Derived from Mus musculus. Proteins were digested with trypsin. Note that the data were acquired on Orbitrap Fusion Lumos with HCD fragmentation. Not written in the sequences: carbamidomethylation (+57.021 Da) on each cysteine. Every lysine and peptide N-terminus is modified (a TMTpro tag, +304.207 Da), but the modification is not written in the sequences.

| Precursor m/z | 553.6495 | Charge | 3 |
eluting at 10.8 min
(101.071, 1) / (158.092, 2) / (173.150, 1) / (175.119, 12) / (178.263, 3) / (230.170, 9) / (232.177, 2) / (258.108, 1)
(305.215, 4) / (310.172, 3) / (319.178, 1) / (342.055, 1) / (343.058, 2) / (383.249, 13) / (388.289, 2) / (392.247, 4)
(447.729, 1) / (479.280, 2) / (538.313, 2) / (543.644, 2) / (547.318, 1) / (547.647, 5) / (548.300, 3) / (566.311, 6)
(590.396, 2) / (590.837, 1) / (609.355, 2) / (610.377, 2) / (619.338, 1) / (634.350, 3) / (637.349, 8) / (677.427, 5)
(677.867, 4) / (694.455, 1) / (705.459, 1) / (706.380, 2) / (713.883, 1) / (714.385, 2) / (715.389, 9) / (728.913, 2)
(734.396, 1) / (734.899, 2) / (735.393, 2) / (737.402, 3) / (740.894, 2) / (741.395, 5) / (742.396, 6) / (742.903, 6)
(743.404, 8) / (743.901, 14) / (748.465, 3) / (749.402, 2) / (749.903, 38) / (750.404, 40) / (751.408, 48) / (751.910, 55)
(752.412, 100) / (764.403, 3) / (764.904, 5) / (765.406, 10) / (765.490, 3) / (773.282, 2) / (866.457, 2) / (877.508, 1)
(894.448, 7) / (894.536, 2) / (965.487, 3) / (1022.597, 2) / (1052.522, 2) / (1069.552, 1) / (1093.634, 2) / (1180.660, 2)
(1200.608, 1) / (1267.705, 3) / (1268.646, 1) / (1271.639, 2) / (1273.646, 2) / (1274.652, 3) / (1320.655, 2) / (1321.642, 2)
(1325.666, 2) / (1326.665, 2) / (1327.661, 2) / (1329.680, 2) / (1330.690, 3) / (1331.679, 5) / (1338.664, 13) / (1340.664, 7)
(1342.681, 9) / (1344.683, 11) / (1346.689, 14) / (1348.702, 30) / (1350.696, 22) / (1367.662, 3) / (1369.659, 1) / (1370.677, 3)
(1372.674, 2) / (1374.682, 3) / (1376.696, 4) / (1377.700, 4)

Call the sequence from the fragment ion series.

Precursor m/z 553.6495, charge 3+, neutral mass 1657.927 Da.

y ions, from the C-terminus, starting at water plus a proton (19.018):
y1 175.119: +156.101 = R
y3 694.455: +519.336 = possibly K(+304.21) + S
y4 765.490: +71.035 = A
y5 894.536: +129.046 = E
y6 1022.597: +128.061 = Q
y7 1093.634: +71.037 = A
y8 1180.660: +87.026 = S
y9 1267.705: +87.045 = S
Spacing between the final y ion and MH+: 391.23 = S with the terminal +304.21

From the N-terminus, the b series, with one proton (1.007) as its origin:
b1 392.247: +391.240 = S with the terminal +304.21
b2 479.280: +87.033 = S
b3 566.311: +87.031 = S
b4 637.349: +71.038 = A
b5 765.406: +128.057 = Q
b6 894.448: +129.042 = E
b7 965.487: +71.039 = A
b8 1052.522: +87.035 = S
Between the last b ion and the whole peptide (MH+ - H2O): 588.40 = possibly K(+304.21) + R

Joining the ladders at b 1052.522 and y 175.119: 432.30 = K(+304.21)

The peptide assignment is SSSAQEASKR, for which the calculated mass is 1657.924 Da.

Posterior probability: 99%
Fragment annotation:
  175.119 y1+
  694.455 y3+
  765.490 y4+
  383.249 y4++
  894.536 y5+
  1022.597 y6+
  1093.634 y7+
  547.318 y7++
  1180.660 y8+
  590.837 y8++
  1267.705 y9+
  634.350 y9++
  392.247 b1+
  479.280 b2+
  566.311 b3+
  637.349 b4+
  765.406 b5+
  894.448 b6+
  965.487 b7+
  1052.522 b8+
  158.092 y1-NH3+
  590.396 y2-NH3+
  677.427 y3-NH3+
  748.465 y4-NH3+
  877.508 y5-NH3+
  548.300 b3-H2O+
  619.338 b4-H2O+
  734.396 b9-NH3++
  538.313 a3+
  609.355 a4+
  866.457 a6+
  547.647 precursor-H2O+++
  101.071 Q immonium
  305.215 intact tag
  734.899 b9-NH3++ isotope